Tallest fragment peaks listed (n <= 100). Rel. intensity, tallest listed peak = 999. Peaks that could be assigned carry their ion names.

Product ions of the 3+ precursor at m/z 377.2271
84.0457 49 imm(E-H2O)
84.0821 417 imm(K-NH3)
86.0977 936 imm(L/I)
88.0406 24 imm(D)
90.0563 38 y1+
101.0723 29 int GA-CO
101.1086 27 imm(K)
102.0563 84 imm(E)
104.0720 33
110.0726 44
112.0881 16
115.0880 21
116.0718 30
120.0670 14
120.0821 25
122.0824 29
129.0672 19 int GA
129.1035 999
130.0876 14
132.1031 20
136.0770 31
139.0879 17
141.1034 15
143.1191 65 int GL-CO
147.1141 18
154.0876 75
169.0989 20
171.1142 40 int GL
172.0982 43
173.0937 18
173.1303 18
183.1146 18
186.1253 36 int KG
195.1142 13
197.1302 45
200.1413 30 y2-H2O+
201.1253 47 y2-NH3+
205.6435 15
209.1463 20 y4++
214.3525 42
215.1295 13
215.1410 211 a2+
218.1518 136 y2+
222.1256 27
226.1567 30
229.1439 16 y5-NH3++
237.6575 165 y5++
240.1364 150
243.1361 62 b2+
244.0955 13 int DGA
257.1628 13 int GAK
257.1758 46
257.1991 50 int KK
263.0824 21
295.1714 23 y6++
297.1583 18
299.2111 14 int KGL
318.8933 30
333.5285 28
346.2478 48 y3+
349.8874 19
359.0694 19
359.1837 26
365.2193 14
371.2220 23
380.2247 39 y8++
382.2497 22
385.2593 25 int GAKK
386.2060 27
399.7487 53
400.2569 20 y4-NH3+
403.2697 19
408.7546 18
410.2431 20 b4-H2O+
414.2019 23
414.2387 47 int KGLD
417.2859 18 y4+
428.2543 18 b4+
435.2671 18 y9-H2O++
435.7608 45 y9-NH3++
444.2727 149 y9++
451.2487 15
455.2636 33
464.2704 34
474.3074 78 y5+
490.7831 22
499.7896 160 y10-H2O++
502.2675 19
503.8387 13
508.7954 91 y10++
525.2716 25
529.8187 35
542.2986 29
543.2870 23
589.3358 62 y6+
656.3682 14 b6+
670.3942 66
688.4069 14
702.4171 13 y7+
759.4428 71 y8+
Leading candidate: LEKGLDGAKKA (very strong)
Modifications: none; Mass error: +8.1 ppm; Bonds covered: 10 of 10; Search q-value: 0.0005; Organism: Homo sapiens; Precursor neutral mass: 1128.659 Da

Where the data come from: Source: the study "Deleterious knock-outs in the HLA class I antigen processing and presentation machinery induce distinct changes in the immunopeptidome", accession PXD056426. Organism of origin: Homo sapiens. Sample details: strain: HAP1; material: cultured cells; extract: HLA class I immunopeptides (W6/32 immunoprecipitation). Prep note: protease digestion skipped. Instrument and fragmentation method: Q Exactive HF, HCD.